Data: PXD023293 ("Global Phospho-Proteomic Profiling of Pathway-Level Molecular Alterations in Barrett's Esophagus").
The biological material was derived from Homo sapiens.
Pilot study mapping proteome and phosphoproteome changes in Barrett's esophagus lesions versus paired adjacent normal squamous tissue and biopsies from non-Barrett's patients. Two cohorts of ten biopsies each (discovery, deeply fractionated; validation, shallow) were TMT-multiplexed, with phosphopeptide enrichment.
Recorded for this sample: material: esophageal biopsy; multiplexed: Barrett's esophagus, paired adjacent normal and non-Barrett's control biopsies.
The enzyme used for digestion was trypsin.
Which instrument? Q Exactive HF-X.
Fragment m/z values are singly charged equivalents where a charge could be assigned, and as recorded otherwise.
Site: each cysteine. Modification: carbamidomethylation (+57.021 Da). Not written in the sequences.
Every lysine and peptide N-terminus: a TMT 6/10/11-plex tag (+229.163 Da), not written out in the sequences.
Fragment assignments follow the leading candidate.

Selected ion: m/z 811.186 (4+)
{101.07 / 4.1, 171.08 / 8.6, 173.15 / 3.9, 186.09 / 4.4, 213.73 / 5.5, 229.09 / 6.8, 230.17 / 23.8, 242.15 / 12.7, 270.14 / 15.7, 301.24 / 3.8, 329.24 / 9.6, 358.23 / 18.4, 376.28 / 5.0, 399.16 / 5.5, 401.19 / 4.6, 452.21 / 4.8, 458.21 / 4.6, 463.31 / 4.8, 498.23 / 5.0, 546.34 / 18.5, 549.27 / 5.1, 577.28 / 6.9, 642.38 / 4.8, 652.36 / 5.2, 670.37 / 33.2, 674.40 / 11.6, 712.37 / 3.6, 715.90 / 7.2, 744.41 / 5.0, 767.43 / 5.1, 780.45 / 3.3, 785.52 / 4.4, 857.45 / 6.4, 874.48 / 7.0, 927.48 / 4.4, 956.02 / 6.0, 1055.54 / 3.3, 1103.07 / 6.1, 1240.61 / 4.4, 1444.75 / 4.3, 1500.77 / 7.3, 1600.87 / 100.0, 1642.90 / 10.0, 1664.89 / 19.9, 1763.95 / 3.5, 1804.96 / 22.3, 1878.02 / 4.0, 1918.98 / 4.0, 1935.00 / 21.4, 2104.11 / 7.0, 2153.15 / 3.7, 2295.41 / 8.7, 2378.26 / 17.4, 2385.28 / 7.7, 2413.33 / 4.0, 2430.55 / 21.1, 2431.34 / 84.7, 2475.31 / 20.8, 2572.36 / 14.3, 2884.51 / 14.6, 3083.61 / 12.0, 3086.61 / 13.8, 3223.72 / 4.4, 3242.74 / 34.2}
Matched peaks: {"376.28": "y1 +K", "463.31": "y2 +S", "857.45": "y5 +PCH", "1664.89": "y10", "1763.95": "y11 +V", "956.02": "y12^2 +F", "2153.15": "y14 +EI", "2378.26": "y16 +PQ", "2475.31": "y17 +P", "2572.36": "y18 +P", "2884.51": "y21 +PSQ", "358.23": "b1 +Q", "670.37": "b4 +PSQ", "767.43": "b5 +P", "2385.28": "b17", "652.36": "b4-18", "642.38": "a4", "452.21": "int(PPQE)", "549.27": "int(PPPQE)", "712.37": "int(PPQEIF)", "101.07": "Imm-Q", "230.17": "whole tag"}
Putative peptide: QPSQPPPQEIFVPTTKEPCHSK, carrying a sodium ion in place of a proton (+21.982 Da) at an undetermined site
Estimated confidence: 90%
From protein: Small proline-rich protein 3 (SPRR3, Q9UBC9)
Residues: 23-44
Precursor neutral mass: 3240.715 Da